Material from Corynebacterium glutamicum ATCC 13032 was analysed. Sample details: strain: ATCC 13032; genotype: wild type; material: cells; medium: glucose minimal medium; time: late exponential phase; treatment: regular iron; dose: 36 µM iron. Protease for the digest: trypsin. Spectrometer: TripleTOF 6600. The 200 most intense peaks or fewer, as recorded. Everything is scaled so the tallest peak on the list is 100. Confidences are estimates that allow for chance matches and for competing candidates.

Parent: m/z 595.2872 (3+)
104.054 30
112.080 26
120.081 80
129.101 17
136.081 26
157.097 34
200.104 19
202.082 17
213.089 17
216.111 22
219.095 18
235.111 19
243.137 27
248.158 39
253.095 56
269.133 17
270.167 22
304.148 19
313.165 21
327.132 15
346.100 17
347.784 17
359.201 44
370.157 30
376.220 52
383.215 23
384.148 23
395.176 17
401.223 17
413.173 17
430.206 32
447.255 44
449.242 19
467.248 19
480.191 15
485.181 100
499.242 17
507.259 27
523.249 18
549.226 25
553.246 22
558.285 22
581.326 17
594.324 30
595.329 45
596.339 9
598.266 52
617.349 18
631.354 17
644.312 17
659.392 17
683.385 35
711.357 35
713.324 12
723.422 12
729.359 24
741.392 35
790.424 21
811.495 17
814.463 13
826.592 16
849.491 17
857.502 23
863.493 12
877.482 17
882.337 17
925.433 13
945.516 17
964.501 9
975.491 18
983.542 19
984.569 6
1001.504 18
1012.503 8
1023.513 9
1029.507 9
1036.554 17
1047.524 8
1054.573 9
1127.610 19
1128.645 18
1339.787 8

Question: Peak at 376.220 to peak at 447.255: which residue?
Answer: A difference of 71.035 is observed; it matches alanine (A), residue mass 71.037.

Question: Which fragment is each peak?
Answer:
m/z 485.181: b4
m/z 120.081: imm. F
m/z 376.220: y3
m/z 598.266: b5
m/z 447.255: y4
m/z 248.158: y2
m/z 711.357: b6
m/z 741.392: y6
m/z 104.054: imm. M
m/z 370.157: b3
m/z 129.101: y1-H2O
m/z 480.191: int. MSNF
m/z 925.433: y8-NH3

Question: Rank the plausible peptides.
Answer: TMHDLLMSNFFAQTK, 99%

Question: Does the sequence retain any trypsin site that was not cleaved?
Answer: No missed cleavages.